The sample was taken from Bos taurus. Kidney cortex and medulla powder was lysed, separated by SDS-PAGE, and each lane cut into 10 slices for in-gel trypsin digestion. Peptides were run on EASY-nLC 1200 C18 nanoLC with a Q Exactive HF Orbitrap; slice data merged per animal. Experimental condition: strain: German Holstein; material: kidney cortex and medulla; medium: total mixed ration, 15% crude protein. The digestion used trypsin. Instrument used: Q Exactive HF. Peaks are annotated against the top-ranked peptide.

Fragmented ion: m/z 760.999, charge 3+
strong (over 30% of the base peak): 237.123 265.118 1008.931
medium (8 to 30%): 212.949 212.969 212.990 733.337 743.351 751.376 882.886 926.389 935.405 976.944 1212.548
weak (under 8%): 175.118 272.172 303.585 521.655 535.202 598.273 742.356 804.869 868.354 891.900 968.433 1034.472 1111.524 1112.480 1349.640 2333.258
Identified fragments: 175.118 [y1] | 237.123 [a2] | 265.118 [b2] | 598.273 [y12-NH3++] | 751.376 [y7] | 804.869 [y16++] | 882.886 [y17-H2O++] | 891.900 [y17++] | 926.389 [y18-H2O++] | 935.405 [y18++] | 976.944 [y19-CH4SO++] | 1008.931 [y19++] | 1111.524 [y11] | 1212.548 [y12]
Proposed peptide: TYFSC[Propionamide]TSAHTSTGDGTAM[Oxidation]VTR
ID confidence: fairly confident
Elemental formula: C93H145N27O36S2 | Monoisotopic mass: 2279.9787 Da | From protein: Succinate dehydrogenase [ubiquinone] flavoprotein subunit, mitochondrial (SDHA, P31039) | Location: 263-283 | Protein's organism: Bos taurus | Precursor neutral mass: 2279.975 Da